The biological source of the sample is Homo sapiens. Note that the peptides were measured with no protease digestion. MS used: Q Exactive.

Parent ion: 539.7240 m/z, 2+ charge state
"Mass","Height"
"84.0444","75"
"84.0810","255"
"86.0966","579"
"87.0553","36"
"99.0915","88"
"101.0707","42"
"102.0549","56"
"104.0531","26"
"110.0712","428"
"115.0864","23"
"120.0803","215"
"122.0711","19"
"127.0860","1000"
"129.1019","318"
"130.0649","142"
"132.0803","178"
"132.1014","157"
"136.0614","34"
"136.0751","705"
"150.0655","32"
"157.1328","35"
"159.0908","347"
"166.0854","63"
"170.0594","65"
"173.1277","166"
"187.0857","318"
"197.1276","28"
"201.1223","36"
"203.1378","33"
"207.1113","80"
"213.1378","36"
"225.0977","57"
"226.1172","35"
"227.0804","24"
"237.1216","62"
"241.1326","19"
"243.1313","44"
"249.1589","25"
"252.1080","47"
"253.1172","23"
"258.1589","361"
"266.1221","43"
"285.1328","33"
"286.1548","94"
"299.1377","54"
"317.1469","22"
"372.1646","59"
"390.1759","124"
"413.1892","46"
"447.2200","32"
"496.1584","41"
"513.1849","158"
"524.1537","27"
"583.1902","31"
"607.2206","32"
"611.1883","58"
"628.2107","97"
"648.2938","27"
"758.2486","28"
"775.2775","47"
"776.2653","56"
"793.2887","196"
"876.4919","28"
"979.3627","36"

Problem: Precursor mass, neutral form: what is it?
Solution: By the relation M = (m/z − 1.00728) × 2, M is 1077.433 Da.

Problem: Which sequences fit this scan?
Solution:
1) VWGECNHSF - 0.99

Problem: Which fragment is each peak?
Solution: 166.0854 is y1, 253.1172 is y2, 390.1759 is y3, 607.2206 is y5, 793.2887 is y7, 979.3627 is y8, 286.1548 is b2, 372.1646 is y3-H2O, 775.2775 is y7-H2O, 776.2653 is y7-NH3, 258.1589 is a2, 84.0444 is imm(E-H2O), 87.0553 is imm(N), 102.0549 is imm(E), 110.0712 is imm(H), 120.0803 is imm(F), 159.0908 is imm(W)

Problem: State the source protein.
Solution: RING-box protein 2 (RNF7, Q9UBF6), residues 76 to 84.

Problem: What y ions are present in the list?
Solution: y1, y2, y3, y5, y7 and y8.

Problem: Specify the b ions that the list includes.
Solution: b2.